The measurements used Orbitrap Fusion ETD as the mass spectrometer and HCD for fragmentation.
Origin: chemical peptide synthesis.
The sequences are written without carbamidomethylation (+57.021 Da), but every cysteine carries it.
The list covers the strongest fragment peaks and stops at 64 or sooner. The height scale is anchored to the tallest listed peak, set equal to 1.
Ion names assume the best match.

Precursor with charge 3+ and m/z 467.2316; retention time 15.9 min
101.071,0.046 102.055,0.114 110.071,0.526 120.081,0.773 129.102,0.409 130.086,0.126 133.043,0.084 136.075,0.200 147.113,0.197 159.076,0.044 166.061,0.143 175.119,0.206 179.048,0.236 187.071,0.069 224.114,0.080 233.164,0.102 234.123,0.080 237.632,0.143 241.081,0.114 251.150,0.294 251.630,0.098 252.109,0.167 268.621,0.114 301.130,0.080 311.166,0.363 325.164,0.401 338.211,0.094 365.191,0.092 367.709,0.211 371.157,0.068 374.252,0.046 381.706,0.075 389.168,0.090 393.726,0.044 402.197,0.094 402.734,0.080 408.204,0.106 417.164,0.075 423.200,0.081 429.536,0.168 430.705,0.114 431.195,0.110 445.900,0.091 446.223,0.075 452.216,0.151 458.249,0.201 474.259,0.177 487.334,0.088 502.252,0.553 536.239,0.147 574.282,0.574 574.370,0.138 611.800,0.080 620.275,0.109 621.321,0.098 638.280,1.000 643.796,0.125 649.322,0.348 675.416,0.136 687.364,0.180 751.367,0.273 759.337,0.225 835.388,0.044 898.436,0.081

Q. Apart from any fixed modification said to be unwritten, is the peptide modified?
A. Yes, it bears oxidation on M10.

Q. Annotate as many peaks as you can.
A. y1 at 147.113 | y4 at 452.216 | y6 at 638.280 | y7 at 751.367 | y8 at 898.436 | y11++ at 643.796 | y11+++ at 429.536 | b2 at 251.150 | b3 at 365.191 | b4 at 502.252 | b4++ at 251.630 | b5 at 649.322 | b5++ at 325.164 | b6++ at 381.706 | y1-H2O at 129.102 | y1-NH3 at 130.086 | y6-CH4SO at 574.282 | y6-H2O at 620.275 | y7-CH4SO at 687.364 | y11-CH4SO++ at 611.800 | a4 at 474.259 | a5 at 621.321 | precursor-CH4SO+++ at 445.900 | int(GE-CO) at 159.076 | int(GE) at 187.071 | int(HN-CO) at 224.114 | int(HN) at 252.109 | int(HNH) at 389.168 | int(HNHF) at 536.239 | Imm-E at 102.055 | Imm-H at 110.071 | Imm-F at 120.081

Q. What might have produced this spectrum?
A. LHNHFIGEGM[Oxidation]TK
Chance of being right: 99%